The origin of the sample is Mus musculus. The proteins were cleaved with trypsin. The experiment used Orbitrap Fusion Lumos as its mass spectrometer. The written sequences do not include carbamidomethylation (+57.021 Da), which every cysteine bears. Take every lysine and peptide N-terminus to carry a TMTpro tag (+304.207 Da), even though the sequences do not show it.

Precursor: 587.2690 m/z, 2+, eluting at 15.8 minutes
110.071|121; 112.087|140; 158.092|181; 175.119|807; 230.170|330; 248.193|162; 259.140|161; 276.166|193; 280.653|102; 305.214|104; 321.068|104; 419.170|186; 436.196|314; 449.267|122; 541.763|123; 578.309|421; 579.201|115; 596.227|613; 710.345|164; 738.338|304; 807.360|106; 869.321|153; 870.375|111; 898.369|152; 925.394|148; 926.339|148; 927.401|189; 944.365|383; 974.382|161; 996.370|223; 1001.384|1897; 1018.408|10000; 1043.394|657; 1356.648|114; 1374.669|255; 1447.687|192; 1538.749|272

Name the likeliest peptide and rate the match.
1. GSECCTR 0.99

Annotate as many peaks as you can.
175.119 y1 +R, 276.166 y2 +T, 436.196 y3 +C, 596.227 y4 +C, 449.267 b2 +GS, 578.309 b3 +E, 738.338 b4 +C, 898.369 b5 +C, 158.092 y1-NH3, 259.140 y2-NH3, 419.170 y3-NH3, 579.201 y4-NH3, 710.345 a4, 870.375 a5, 112.087 imm(R-NH3), 305.214 intact tag

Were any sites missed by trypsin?
Zero missed sites.